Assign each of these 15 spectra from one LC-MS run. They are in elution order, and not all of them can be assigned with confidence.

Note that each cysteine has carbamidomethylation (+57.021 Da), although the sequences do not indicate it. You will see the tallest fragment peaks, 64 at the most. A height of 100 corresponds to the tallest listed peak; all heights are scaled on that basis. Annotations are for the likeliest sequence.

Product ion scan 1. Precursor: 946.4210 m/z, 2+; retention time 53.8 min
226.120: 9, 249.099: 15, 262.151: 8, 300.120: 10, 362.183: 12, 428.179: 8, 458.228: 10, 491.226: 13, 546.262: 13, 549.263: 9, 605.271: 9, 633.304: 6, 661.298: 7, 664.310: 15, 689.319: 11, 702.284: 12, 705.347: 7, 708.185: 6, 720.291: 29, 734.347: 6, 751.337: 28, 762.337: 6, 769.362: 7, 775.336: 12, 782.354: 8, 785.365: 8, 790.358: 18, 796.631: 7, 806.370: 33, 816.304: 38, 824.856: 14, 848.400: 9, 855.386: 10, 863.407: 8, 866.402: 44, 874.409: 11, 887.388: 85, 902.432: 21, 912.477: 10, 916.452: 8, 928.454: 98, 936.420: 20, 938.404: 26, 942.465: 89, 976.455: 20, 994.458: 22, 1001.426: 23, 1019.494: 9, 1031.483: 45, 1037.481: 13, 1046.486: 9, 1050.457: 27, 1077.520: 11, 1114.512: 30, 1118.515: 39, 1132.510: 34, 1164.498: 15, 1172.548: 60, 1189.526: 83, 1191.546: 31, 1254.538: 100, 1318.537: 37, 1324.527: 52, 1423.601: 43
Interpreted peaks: 546.262 -> y6 | 661.298 -> y7 | 824.856 -> y15 2+ | 887.388 -> y9 | 1050.457 -> y10 | 1164.498 -> y11 | 1324.527 -> y12 | 1423.601 -> y13
Top hit: LEPQVCNYPEDGEGAGR as its M+1 isotope (99%)
Bond coverage: 8 of 16; Measured neutral mass: 1890.827 Da (M+1 peak); Order taken from the database: L1-E2, P3-Q4, P9-E10, G12-R17

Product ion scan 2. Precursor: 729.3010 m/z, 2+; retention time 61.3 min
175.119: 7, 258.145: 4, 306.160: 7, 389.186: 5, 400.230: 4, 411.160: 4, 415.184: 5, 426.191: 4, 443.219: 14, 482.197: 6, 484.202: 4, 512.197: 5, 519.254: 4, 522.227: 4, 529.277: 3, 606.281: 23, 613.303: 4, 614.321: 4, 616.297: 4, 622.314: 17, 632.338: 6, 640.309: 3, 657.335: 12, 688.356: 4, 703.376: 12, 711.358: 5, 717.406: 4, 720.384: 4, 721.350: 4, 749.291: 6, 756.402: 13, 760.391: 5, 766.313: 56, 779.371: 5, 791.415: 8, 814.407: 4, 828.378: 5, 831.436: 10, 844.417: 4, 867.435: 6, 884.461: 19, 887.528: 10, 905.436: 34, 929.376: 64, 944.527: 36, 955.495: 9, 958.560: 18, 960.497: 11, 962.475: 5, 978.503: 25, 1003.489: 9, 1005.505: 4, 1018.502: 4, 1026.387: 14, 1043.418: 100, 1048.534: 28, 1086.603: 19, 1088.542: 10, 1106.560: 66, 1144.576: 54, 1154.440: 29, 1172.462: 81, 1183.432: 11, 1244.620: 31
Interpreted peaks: 175.119 -> y1 | 258.145 -> a3 | 306.160 -> y2 | 415.184 -> b4 | 426.191 -> y3-NH3 | 443.219 -> y3 | 512.197 -> b5-NH3 | 606.281 -> y4 | 749.291 -> y5-NH3 | 766.313 -> y5 | 929.376 -> y6 | 1026.387 -> y7-NH3 | 1043.418 -> y7 | 1172.462 -> y8
Top hit: N(deam)GLENYCYHMR (95%)
Bond coverage: 8 of 10; Measured neutral mass: 1456.587 Da; Order taken from the database: N1-L3

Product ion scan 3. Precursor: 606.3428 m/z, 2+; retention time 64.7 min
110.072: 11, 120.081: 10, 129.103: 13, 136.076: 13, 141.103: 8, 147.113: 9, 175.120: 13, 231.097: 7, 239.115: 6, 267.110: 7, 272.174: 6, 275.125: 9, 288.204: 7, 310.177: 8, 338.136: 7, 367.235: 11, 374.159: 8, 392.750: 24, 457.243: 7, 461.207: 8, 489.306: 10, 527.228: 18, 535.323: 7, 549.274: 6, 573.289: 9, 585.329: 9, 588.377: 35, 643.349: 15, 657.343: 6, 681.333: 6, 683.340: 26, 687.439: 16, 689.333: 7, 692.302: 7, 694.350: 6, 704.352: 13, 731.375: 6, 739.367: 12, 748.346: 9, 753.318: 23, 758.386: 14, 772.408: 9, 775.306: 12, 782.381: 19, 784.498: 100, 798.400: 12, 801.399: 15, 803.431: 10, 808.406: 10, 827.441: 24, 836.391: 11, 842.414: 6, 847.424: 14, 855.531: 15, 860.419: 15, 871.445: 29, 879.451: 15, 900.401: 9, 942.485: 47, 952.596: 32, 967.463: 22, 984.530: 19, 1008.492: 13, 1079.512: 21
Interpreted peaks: 129.103 -> y1-H2O | 147.113 -> y1 | 231.097 -> a2 | 338.136 -> b3-H2O | 367.235 -> int. APVV | 392.750 -> y8 2+ | 489.306 -> y5 | 535.323 -> int. PAPVVA | 588.377 -> y6 | 687.439 -> y7 | 704.352 -> b7-H2O | 784.498 -> y8 | 855.531 -> y9 | 952.596 -> y10
Top hit: EEPAPVVAISAK as its M+1 isotope (99%)
Bond coverage: 7 of 11; Measured neutral mass: 1210.671 Da (M+1 peak); Order taken from the database: A8-A11

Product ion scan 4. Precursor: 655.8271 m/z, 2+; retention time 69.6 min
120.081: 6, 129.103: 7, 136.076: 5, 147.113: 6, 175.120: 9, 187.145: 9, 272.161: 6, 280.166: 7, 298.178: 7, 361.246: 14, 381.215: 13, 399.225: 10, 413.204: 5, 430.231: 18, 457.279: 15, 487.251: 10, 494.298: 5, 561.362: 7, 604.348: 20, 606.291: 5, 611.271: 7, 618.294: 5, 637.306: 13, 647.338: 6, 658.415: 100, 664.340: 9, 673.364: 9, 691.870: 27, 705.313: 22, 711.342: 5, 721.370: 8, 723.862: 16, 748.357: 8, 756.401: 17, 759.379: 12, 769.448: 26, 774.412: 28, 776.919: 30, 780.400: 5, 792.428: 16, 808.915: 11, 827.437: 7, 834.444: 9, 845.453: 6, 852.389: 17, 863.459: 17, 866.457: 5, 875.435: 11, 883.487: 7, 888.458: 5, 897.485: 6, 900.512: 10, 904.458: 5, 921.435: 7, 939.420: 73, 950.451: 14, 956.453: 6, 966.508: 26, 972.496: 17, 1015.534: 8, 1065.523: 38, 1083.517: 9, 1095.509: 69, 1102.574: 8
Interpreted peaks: 120.081 -> imm. F | 175.120 -> y1 | 187.145 -> a2 | 272.161 -> b3 | 618.294 -> y5 | 705.313 -> y6 | 852.389 -> y7 | 939.420 -> y8 | 1095.509 -> y10
Top hit: TLGVSFSEAQDR as its M+1 isotope (99%)
Bond coverage: 7 of 11; Measured neutral mass: 1309.640 Da (M+1 peak); Order taken from the database: T1-L2, E8-D11

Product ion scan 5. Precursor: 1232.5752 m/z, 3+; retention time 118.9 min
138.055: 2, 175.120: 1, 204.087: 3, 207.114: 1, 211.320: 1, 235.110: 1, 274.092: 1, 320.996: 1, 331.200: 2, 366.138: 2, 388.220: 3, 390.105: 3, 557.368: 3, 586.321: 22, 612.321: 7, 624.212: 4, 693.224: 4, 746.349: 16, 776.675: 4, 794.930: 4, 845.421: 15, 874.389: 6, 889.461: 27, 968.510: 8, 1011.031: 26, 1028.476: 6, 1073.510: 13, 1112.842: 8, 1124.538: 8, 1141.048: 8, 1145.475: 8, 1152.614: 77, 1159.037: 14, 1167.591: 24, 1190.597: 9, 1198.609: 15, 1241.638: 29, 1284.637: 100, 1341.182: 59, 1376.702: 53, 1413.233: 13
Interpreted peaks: 207.114 -> a2 | 235.110 -> b2 | 331.200 -> y3 | 388.220 -> y4 | 586.321 -> y6 | 624.212 -> b5 | 693.224 -> b6-H2O | 746.349 -> y7 | 845.421 -> y8 | 889.461 -> y17 2+ | 1011.031 -> y20 2+ | 1152.614 -> y11 | 1284.637 -> y26 2+ | 1341.182 -> y27 2+ | 1376.702 -> y28 2+
Top hit: SFNCDSCAALSSSSAQSGVSGRPEVPPIVCPTGPSK as its M+2 isotope (90%)
Bond coverage: 13 of 35; Measured neutral mass: 3694.704 Da (M+2 peak); Order taken from the database: S1-F2, N3-D5, S6-A8, S11-Q16, S17-V19, S20-V25, P26-I28, P31-T32, P34-K36

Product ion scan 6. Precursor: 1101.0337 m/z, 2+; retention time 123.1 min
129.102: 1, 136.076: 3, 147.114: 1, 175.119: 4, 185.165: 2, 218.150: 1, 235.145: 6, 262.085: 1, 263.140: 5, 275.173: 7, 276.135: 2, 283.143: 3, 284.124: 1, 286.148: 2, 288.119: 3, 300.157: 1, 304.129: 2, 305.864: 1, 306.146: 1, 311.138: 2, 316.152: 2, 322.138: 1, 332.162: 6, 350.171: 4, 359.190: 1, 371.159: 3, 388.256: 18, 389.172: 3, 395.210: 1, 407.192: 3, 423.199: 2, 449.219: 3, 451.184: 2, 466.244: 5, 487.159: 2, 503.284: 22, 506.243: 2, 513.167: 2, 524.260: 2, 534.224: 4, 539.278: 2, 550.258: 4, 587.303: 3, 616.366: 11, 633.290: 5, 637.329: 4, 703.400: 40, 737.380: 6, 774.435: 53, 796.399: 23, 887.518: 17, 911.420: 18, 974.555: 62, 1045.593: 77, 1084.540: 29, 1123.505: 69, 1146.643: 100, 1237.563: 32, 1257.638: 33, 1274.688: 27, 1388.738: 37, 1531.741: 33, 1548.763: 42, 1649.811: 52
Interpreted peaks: 129.102 -> y1-H2O | 136.076 -> imm. Y | 147.114 -> y1 | 218.150 -> y2 | 235.145 -> a2 | 262.085 -> int. TC | 263.140 -> b2 | 275.173 -> y3 | 288.119 -> int. SAE | 304.129 -> int. YSA-H2O | 316.152 -> int. SLD | 322.138 -> int. YSA | 332.162 -> b3-H2O | 350.171 -> b3 | 359.190 -> int. SLAS | 388.256 -> y4 | 451.184 -> int. YSAE | 503.284 -> y5 | 550.258 -> b5 | 616.366 -> y6 | 633.290 -> b6-H2O | 703.400 -> y7 | 774.435 -> y8 | 887.518 -> y9 | 974.555 -> y10 | 1045.593 -> y11 | 1146.643 -> y12 | 1274.688 -> y13 | 1388.738 -> y14 | 1531.741 -> y15-NH3 | 1548.763 -> y15 | 1649.811 -> y16
Top hit: VYSAETCNQTASLASLDLGAK as its M+2 isotope (99%)
Bond coverage: 18 of 20; Measured neutral mass: 2200.053 Da (M+2 peak); Order taken from the database: V1-Y2, A4-E5

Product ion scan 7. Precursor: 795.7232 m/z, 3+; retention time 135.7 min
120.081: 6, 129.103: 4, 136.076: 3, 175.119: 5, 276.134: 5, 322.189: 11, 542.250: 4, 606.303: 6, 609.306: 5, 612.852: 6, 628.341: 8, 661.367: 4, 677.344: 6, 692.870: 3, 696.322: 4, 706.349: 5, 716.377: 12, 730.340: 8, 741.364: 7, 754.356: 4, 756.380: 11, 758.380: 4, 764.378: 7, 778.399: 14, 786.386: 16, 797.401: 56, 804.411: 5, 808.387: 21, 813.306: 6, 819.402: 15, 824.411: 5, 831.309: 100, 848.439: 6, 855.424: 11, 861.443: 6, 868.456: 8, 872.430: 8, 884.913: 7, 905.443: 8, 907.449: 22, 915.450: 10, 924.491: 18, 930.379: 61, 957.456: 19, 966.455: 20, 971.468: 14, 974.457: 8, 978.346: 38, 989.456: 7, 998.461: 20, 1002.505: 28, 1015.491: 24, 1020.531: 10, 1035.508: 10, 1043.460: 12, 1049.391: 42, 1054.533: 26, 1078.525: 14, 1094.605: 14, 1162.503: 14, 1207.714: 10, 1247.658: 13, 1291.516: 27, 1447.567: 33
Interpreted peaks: 120.081 -> imm. F | 129.103 -> y1-H2O | 136.076 -> imm. Y | 276.134 -> b3 | 606.303 -> y5 | 677.344 -> y6 | 692.870 -> y13 2+ | 730.340 -> b14-H2O 2+ | 741.364 -> y14-H2O 2+ | 808.387 -> y7 | 907.449 -> y8 | 966.455 -> y18-CH4SO 2+ | 989.456 -> y18-H2O 2+ | 998.461 -> y18 2+ | 1020.531 -> y9 | 1247.658 -> y12
Top hit: GAFIYEM(ox)GDHGGLLVMADDTKK as its M+1 isotope (90%)
Bond coverage: 9 of 21; Measured neutral mass: 2384.148 Da (M+1 peak); Order taken from the database: G1-F3, Y5-D9, G11-L13, D18-K22

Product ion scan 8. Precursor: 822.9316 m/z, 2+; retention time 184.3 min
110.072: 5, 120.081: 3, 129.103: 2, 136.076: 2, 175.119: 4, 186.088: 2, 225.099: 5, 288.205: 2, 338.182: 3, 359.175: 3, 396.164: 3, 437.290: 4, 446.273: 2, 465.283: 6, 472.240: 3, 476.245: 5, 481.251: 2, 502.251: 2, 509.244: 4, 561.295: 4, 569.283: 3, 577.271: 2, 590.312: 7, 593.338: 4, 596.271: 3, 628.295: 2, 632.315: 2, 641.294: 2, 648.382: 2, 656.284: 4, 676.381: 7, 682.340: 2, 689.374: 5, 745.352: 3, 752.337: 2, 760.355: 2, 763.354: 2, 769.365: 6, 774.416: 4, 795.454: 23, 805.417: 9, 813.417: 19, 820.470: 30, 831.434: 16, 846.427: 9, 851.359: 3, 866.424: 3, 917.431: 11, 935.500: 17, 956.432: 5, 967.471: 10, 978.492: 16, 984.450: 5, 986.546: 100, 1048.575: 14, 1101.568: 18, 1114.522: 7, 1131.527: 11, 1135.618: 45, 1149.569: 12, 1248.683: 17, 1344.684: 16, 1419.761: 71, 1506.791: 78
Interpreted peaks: 110.072 -> imm. H | 120.081 -> imm. F | 175.119 -> y1 | 225.099 -> b2 | 396.164 -> b4 | 446.273 -> y4 | 481.251 -> a5 | 509.244 -> b5 | 593.338 -> y5 | 596.271 -> b6 | 813.417 -> prec-H2O 2+ | 820.470 -> y7 | 935.500 -> y8 | 1048.575 -> y9 | 1135.618 -> y10 | 1248.683 -> y11 | 1419.761 -> y13 | 1506.791 -> y14
Top hit: HSGNLSLDQVFSIAR as its M+1 isotope (99%)
Bond coverage: 10 of 14; Measured neutral mass: 1643.849 Da (M+1 peak); Order taken from the database: G3-N4, Q9-V10, S12-A14

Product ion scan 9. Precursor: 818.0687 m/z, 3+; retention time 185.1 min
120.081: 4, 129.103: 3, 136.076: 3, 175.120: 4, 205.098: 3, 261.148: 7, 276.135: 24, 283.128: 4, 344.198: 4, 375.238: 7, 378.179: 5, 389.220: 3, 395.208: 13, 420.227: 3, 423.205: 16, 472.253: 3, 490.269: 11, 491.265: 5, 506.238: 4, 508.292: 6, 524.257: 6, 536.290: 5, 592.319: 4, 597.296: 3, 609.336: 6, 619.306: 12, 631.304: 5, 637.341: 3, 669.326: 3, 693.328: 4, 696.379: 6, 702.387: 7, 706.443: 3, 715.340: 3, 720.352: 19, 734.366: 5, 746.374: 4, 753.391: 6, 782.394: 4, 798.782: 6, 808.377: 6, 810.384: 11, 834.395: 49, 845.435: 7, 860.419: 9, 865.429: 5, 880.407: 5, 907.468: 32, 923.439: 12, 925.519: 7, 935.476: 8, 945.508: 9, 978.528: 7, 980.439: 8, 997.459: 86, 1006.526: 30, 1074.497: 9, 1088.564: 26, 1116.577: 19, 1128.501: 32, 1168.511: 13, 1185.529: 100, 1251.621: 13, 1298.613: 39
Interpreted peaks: 120.081 -> imm. F | 136.076 -> imm. Y | 175.120 -> y1 | 375.238 -> b3 | 472.253 -> y4-H2O | 490.269 -> y4 | 592.319 -> b5-NH3 | 609.336 -> b5 | 619.306 -> y5 | 696.379 -> b6 | 720.352 -> y6 | 753.391 -> b7 | 834.395 -> y7 | 907.468 -> b9 | 980.439 -> y8-NH3 | 997.459 -> y8 | 1006.526 -> b10 | 1128.501 -> y9 | 1168.511 -> y10-NH3 | 1185.529 -> y10 | 1298.613 -> y11
Top hit: KVFSFSGPGVM(ox)LGMYNTEDSIR as its M+1 isotope (99%)
Bond coverage: 15 of 21; Measured neutral mass: 2451.184 Da (M+1 peak); Order taken from the database: K1-F3, S4-F5, P8-G9, D19-I21

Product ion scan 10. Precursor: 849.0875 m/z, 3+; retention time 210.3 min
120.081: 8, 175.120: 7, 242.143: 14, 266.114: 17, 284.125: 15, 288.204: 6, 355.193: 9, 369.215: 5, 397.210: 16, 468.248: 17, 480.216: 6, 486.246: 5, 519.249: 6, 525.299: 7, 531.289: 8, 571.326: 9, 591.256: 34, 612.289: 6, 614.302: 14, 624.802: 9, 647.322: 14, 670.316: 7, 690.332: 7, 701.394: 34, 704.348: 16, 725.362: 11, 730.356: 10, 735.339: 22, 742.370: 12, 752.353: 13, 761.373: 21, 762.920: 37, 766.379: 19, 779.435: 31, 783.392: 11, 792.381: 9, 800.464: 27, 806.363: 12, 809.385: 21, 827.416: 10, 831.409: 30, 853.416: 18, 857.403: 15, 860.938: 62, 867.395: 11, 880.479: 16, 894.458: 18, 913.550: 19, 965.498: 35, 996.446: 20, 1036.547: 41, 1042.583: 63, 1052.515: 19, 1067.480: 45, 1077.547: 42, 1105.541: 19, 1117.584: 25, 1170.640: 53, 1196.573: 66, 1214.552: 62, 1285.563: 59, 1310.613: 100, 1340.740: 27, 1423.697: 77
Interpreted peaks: 120.081 -> imm. F | 175.120 -> y1 | 525.299 -> int. PSILN | 779.435 -> y6 | 860.938 -> y15 2+ | 894.458 -> y7 | 965.498 -> y8 | 1036.547 -> y9 | 1196.573 -> y10 | 1310.613 -> y11 | 1423.697 -> y12
Top hit: FDVCVTTPSILNCAADAEYLKR as its M+2 isotope (90%)
Bond coverage: 9 of 21; Measured neutral mass: 2544.241 Da (M+2 peak); Order taken from the database: F1-T7, P8-I10, A17-K21

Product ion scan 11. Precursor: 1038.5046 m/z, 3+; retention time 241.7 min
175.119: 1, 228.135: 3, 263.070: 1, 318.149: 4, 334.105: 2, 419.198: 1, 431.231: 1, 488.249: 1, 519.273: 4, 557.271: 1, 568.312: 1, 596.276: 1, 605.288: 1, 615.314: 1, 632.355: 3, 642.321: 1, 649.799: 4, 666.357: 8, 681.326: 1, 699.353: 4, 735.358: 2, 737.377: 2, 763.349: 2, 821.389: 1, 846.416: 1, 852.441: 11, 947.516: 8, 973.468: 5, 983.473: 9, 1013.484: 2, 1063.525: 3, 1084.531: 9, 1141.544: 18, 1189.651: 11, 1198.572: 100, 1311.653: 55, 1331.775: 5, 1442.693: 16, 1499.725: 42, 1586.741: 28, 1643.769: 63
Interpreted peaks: 228.135 -> b2 | 519.273 -> y5 | 615.314 -> int. PLAFAD | 666.357 -> y6 | 737.377 -> y7 | 852.441 -> b8-NH3 | 947.516 -> y9 | 1442.693 -> y27 2+ | 1499.725 -> y14-NH3
Top hit: VQIPLSACEASQSSHSGYFDPLAFADVSK as its M+2 isotope (60%)
Measured neutral mass: 3112.492 Da (M+2 peak)

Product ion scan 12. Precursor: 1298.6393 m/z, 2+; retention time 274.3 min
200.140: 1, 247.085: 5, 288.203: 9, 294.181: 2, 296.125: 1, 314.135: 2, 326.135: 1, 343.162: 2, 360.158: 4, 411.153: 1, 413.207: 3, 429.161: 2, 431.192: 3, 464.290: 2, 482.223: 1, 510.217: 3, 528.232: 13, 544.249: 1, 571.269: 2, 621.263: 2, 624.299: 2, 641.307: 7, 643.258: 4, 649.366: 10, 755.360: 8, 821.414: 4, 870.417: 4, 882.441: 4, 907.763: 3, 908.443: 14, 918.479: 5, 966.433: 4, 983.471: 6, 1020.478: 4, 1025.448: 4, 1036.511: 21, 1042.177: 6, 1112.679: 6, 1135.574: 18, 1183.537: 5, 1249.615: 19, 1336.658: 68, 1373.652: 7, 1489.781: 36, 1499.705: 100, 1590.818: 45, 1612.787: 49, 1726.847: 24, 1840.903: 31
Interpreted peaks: 200.140 -> a2 | 288.203 -> y2 | 296.125 -> int. PSE-H2O | 314.135 -> int. PSE | 326.135 -> b3-NH3 | 343.162 -> b3 | 429.161 -> int. DPSE | 510.217 -> b5-NH3 | 528.232 -> int. PSEVD | 649.366 -> y5 | 755.360 -> b7 | 821.414 -> y7 | 908.443 -> y8 | 966.433 -> b9-NH3 | 983.471 -> b9 | 1036.511 -> y9 | 1135.574 -> y10 | 1249.615 -> y11 | 1336.658 -> y12 | 1499.705 -> y13 | 1612.787 -> y14 | 1840.903 -> y16
Top hit: NIDPSEVDLLYSNVQSGDVFDLR as its M+1 isotope (99%)
Bond coverage: 12 of 22; Measured neutral mass: 2595.264 Da (M+1 peak); Order taken from the database: N1-D3, P4-V7, D8-L9, G17-D18, V19-D21, L22-R23

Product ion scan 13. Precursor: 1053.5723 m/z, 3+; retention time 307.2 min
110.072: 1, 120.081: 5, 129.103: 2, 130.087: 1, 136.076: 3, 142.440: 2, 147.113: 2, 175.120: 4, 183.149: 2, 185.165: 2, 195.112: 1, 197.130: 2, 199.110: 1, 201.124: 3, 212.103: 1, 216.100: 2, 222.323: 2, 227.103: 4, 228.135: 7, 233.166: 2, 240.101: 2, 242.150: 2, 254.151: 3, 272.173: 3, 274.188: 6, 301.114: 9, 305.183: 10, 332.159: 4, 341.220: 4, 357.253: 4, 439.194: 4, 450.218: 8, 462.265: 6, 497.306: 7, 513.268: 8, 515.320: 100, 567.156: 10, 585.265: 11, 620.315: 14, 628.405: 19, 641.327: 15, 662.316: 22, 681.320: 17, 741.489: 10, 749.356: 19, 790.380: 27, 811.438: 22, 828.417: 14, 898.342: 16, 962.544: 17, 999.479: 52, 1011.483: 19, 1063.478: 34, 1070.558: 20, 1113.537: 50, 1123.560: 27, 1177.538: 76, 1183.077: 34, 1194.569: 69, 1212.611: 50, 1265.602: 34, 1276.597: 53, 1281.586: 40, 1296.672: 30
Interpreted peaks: 120.081 -> imm. F | 129.103 -> y1-H2O | 130.087 -> y1-NH3 | 136.076 -> imm. Y | 147.113 -> y1 | 201.124 -> a2 | 301.114 -> int. DNA | 305.183 -> y3 | 332.159 -> int. FPS | 497.306 -> y5-H2O | 513.268 -> int. PSSLQ | 515.320 -> y5 | 628.405 -> y6 | 641.327 -> int. PSSLQQ | 681.320 -> b8-NH3 | 741.489 -> y7 | 811.438 -> b9 | 1070.558 -> b11-NH3
Top hit: IDNAAAAALYLFPSSLQQSQQQALLPLSAK as its M+1 isotope (60%)
Measured neutral mass: 3157.695 Da (M+1 peak)

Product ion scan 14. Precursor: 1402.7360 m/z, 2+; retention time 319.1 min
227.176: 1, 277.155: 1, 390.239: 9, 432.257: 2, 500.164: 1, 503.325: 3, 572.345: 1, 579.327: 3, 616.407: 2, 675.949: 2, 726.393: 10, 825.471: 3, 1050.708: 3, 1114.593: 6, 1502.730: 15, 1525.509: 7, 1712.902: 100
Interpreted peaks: 227.176 -> b2 | 277.155 -> int. LY | 390.239 -> b3 | 432.257 -> y4 | 503.325 -> b4 | 579.327 -> y5 | 616.407 -> b5 | 726.393 -> y6 | 825.471 -> y7 | 1114.593 -> y10 | 1502.730 -> y14 | 1712.902 -> y16
Top hit: ILYLLSSNADPLTSAETSTVFFGVTR as its M+2 isotope (80%); else ILYLLSSN(deam)ADPLTSAETSTVFFGVTR as its M+1 isotope (10%)
Measured neutral mass: 2803.457 Da (M+2 peak)

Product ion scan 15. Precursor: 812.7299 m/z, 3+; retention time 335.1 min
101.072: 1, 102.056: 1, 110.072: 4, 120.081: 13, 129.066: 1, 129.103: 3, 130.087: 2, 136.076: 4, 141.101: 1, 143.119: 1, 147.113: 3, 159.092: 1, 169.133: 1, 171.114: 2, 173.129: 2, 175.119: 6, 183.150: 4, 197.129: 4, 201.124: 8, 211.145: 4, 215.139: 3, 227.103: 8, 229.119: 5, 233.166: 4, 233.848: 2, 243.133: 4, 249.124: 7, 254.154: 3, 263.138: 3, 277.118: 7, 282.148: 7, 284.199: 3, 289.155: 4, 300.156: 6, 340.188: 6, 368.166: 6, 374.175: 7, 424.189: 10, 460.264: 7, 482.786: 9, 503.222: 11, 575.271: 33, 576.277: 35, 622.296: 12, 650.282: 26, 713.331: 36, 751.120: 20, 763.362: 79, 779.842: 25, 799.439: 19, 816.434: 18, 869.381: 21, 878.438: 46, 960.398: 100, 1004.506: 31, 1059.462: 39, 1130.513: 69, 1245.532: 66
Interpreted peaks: 101.072 -> imm. Q | 102.056 -> imm. E | 110.072 -> imm. H | 120.081 -> imm. F | 129.103 -> y1-H2O | 130.087 -> y1-NH3 | 143.119 -> int. AV-CO | 147.113 -> y1 | 159.092 -> imm. W | 171.114 -> int. AV | 183.150 -> a2 | 201.124 -> int. LD-CO | 211.145 -> b2 | 227.103 -> int. PE | 229.119 -> int. LD | 249.124 -> int. EF-CO | 277.118 -> int. EF | 300.156 -> int. ALD | 340.188 -> b3 | 424.189 -> int. FEF | 576.277 -> y4 | 650.282 -> int. PEFEF | 713.331 -> y5 | 763.362 -> b6 | 960.398 -> y7 | 1004.506 -> b8 | 1059.462 -> y8 | 1130.513 -> y9 | 1245.532 -> y10
Top hit: LPEFEFIQALDAVSCHWNEK as its M+3 isotope (98%)
Bond coverage: 11 of 19; Measured neutral mass: 2435.168 Da (M+3 peak); Order taken from the database: L1-P2, F4-F6, I7-Q8, A9-L10, S14-C15, W17-E19

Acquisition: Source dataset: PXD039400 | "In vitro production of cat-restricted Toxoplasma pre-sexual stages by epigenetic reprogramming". Species listed for the study: Homo sapiens and Toxoplasma gondii RH. Experimental condition: strain: RH AP2XII-1 mAID / AP2XI-2 mAID; material: infected human foreskin fibroblast cells; genotype: AP2XII-1 and AP2XI-2 conditional double knockdown (auxin-inducible degron); treatment: indole-3-acetic acid (AP2 depletion); time: 48 h; medium: DMEM with 10% fetal bovine serum. enzyme=trypsin. The data come from Q Exactive HF.